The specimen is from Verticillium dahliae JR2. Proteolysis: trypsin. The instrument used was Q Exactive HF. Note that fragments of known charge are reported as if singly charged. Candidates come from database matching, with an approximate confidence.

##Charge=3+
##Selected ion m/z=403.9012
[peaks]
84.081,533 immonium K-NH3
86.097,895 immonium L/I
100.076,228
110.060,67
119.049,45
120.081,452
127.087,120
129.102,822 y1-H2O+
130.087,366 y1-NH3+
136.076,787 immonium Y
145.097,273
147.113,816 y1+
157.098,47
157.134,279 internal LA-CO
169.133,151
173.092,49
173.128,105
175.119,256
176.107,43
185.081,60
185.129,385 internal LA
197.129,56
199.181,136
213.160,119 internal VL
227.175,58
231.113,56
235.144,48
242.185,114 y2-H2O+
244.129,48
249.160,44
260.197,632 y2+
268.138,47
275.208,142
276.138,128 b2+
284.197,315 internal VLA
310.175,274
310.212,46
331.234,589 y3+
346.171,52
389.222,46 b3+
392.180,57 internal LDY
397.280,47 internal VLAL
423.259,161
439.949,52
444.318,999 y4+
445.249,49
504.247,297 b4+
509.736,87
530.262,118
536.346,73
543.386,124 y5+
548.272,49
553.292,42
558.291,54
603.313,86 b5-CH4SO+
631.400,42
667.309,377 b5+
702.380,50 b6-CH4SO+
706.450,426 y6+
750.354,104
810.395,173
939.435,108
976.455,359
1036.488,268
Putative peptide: M[+15.9949]KLDYVLALK
Estimated confidence: 0.99
Alternative assignments: -
Chemical formula: C56H96N12O15S
Mass error: -1.7 ppm
Share of listed intensity explained: 67%
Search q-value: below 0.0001
Precursor neutral mass: 1208.682 Da
Order not fixed by the main ion series: M1-K2